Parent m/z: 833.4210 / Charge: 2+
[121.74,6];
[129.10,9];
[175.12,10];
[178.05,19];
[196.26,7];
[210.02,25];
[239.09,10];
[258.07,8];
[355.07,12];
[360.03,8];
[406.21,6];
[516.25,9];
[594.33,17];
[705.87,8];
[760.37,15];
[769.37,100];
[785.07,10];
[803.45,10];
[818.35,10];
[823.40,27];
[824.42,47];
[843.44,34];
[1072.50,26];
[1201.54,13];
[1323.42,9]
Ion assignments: 594.33 (y4), 823.40 (y7), 516.25 (b4), 843.44 (b7), 1072.50 (b10), 760.37 (b13^2), 129.10 (y1-H2O), 824.42 (precursor-H2O^2)
Peptide call: IMRDVIDGGDQYRK [90%]
Mods: none | Chemical formula: C70H116N22O23S | Precursor error: -1.8 ppm | Cleavages seen: 4 of 13 | Protein match: Mitochondrial ribonuclease P catalytic subunit (PRORP, O15091) | Neutral mass: 1664.827 Da | Order not fixed by the main ion series: I1-D4, V5-D7, G8-D10, Q11-R13

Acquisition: Species listed for the study: Homo sapiens and Mus musculus. Proteins were subjected to digestion with trypsin. MS used: Q Exactive.